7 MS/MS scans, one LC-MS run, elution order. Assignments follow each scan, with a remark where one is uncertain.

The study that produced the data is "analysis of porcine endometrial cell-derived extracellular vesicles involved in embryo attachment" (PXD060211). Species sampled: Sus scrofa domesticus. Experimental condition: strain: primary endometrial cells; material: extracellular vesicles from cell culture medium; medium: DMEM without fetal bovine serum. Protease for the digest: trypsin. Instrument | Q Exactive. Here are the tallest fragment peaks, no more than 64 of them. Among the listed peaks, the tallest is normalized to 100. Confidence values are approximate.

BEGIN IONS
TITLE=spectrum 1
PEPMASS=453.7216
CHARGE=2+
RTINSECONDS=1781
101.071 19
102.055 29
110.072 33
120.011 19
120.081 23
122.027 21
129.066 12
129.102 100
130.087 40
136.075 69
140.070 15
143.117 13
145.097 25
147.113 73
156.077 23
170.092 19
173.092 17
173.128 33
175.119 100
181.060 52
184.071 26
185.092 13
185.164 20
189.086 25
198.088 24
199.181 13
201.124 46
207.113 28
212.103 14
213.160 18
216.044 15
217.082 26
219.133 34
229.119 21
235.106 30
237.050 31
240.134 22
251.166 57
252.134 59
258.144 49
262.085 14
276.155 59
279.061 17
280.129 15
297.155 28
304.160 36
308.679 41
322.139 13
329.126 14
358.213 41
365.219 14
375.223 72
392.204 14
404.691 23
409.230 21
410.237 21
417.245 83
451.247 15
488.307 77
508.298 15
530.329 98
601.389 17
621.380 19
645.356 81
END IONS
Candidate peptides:
1. NM[Oxidation]DILER (0.85)
Calculated mass: 905.4277 Da
Fragment annotation: 102.06 [immonium E], 175.12 [y1], 198.09 [b2-64], 262.09 [b2], 304.16 [y2], 417.25 [y3], 530.33 [y4], 645.36 [y5]

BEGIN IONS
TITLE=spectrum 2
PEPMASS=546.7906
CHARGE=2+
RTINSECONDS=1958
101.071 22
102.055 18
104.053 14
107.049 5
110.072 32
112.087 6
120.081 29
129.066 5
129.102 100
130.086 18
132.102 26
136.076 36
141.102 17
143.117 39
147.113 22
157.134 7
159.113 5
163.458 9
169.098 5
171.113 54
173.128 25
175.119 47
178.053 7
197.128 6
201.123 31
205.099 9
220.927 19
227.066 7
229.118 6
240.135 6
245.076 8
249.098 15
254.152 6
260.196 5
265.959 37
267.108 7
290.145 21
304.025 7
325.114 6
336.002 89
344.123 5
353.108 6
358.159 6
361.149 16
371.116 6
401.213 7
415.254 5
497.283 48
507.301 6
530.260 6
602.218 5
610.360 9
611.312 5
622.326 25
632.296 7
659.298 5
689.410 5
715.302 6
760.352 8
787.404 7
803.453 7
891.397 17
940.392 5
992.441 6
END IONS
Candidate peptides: unknown

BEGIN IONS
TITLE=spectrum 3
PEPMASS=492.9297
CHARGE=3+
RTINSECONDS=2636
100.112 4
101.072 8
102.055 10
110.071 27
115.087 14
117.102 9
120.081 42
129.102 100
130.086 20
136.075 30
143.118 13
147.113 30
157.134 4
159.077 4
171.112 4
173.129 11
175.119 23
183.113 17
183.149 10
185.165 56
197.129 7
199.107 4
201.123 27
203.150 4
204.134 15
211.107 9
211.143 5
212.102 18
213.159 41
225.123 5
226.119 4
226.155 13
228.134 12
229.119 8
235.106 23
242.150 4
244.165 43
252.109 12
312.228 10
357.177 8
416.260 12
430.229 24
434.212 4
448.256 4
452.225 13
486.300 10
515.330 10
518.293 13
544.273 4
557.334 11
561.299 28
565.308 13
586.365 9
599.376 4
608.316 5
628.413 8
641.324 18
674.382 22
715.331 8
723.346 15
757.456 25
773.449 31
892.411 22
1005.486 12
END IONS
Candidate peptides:
1. NHSIILSAPNPEGK (0.95)
Calculated mass: 1475.7732 Da
Fragment annotation: 102.06 [immonium E], 110.07 [immonium H], 129.10 [y1-18], 130.09 [y1-17], 147.11 [y1], 204.13 [y2], 252.11 [b2], 430.23 [y4], 434.21 [b4-18], 452.23 [b4], 544.27 [y5], 565.31 [b5], 641.32 [y6]
Further peaks fit a co-eluting peptide: LVVLGSGGVGK, charge 2, m/z 493.31; its peaks: 213.16 [b2], 312.23 [b3], 561.30 [y7], 674.38 [y8], 773.45 [y9]

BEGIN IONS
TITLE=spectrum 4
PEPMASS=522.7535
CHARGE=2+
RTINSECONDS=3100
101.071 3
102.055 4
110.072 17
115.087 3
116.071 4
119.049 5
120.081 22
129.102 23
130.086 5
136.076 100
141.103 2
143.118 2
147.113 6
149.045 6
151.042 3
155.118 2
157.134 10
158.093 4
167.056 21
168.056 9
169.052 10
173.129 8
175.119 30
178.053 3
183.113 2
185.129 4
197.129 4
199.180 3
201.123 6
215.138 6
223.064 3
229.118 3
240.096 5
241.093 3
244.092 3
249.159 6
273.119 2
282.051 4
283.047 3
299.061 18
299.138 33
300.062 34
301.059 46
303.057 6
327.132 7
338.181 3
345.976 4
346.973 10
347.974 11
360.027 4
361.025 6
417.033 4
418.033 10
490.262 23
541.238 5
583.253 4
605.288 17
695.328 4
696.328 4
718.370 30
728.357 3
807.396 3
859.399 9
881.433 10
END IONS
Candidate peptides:
1. YYLDSLDR (0.90)
Calculated mass: 1043.4924 Da | Source protein: Guanine nucleotide-binding protein G(o) subunit alpha (GNAO1, A0A287A9G3) | Protein's organism: Sus scrofa
Fragment annotation: 136.08 [immonium Y], 158.09 [y1-17], 175.12 [y1], 273.12 [y2-17], 299.14 [a2], 327.13 [b2], 490.26 [y4], 605.29 [y5], 718.37 [y6], 881.43 [y7]

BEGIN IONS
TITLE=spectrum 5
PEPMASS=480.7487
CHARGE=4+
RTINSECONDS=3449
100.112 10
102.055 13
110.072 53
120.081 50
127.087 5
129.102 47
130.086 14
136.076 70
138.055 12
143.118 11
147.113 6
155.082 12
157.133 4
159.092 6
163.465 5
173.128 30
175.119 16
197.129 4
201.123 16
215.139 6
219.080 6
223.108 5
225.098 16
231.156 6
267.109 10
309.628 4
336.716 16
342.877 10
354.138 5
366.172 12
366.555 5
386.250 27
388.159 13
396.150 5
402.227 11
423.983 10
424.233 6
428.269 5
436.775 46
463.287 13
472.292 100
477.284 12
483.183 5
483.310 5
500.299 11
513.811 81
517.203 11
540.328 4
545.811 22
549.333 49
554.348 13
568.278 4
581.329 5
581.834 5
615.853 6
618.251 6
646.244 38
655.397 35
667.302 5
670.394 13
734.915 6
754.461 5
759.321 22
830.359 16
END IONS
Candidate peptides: no confident match

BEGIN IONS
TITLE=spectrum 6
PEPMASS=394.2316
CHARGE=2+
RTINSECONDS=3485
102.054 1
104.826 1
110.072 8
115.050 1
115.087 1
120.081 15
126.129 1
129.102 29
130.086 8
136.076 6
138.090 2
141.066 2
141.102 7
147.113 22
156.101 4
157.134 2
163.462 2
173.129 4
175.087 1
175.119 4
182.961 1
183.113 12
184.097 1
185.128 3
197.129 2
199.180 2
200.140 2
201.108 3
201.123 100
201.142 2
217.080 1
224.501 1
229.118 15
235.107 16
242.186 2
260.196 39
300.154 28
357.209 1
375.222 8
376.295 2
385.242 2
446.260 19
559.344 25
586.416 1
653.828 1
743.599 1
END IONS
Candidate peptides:
1. DLIADLK (0.90)
Calculated mass: 786.4487 Da
Fragment annotation: 129.10 [y1-18], 130.09 [y1-17], 147.11 [y1], 157.13 [int IA-28], 185.13 [int IA], 201.12 [a2], 229.12 [b2], 242.19 [y2-18], 260.20 [y2], 300.15 [int IAD], 357.21 [y3-18], 375.22 [y3], 446.26 [y4], 559.34 [y5]

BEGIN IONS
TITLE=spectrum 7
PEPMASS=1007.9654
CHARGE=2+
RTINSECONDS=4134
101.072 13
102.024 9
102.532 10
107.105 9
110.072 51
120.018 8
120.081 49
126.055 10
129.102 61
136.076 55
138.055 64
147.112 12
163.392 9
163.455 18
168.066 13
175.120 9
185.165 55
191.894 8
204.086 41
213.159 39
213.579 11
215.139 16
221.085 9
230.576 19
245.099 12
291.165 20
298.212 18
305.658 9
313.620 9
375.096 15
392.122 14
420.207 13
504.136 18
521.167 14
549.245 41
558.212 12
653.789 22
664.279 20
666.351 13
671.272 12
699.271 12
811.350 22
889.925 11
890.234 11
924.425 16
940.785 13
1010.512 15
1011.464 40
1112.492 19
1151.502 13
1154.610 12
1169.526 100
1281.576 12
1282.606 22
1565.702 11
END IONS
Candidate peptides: no reliable match